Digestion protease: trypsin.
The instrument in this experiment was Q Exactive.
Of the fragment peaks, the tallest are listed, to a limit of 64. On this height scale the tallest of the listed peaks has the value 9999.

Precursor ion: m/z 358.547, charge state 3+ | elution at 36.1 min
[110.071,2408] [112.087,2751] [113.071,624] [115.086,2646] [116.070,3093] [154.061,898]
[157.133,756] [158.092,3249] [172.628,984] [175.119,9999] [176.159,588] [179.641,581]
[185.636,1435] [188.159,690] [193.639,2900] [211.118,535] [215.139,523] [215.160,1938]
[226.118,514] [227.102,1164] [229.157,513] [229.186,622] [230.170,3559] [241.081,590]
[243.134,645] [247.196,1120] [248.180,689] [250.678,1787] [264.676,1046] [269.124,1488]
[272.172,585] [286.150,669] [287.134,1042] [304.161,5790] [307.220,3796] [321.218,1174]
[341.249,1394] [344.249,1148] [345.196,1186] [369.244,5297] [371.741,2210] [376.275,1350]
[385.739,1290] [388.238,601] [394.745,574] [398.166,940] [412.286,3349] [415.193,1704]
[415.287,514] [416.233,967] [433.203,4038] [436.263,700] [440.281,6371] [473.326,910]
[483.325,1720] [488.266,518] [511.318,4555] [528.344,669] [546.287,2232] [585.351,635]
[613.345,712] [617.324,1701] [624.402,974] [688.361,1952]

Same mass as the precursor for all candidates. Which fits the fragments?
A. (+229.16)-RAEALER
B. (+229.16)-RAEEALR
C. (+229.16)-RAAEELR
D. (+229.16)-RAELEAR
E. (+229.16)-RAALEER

(+229.16)-RAALEER, labeled E.

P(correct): 85%
Other candidates: (+229.16)-RAAIEER (10%)
Fragment annotation, taking the likeliest candidate:
175.119: y1
440.281: b2-NH3
304.161: y2
511.318: b3-NH3
433.203: y3
230.170: whole tag
158.092: y1-NH3
193.639: b1²⁺
112.087: imm(R-NH3)
546.287: y4
688.361: y6
415.193: y3-H2O
617.324: y5
385.739: b5²⁺
321.218: b4²⁺
264.676: b3²⁺
287.134: y2-NH3
624.402: b4-NH3
286.150: y2-H2O
528.344: b3
243.134: LE internal
215.139: LE-CO internal
229.157: b2²⁺